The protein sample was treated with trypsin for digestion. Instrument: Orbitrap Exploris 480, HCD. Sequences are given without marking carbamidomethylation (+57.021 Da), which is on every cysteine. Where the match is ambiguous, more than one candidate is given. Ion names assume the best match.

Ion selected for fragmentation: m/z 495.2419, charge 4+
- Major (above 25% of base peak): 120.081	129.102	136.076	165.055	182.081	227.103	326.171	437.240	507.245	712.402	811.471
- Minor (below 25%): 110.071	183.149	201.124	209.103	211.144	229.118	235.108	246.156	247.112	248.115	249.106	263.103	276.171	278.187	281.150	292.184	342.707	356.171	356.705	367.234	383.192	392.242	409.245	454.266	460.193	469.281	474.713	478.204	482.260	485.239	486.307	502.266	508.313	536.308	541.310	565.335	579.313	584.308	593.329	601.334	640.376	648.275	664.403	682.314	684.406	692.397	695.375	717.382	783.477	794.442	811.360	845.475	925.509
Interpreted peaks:
246.156 → y2 +AR
682.314 → y6
811.360 → y7 +E
474.713 → y8(2+) +H
209.103 → b2 +AH
356.171 → b3 +F
648.275 → b5 +YE
584.308 → b10(2+)
110.071 → immonium H
120.081 → immonium F
136.076 → immonium Y
Call: AHFYEVIVAHEFSSDAR
Assignment confidence: 90%
Alternatives: none in contention
Chemical formula: C90H128N24O27 | Calculated monoisotopic mass: 1976.9381 Da | Precursor error: +0.2 ppm | Explained intensity: 17% | Bonds covered: 7 of 16 | Precursor neutral mass: 1976.938 Da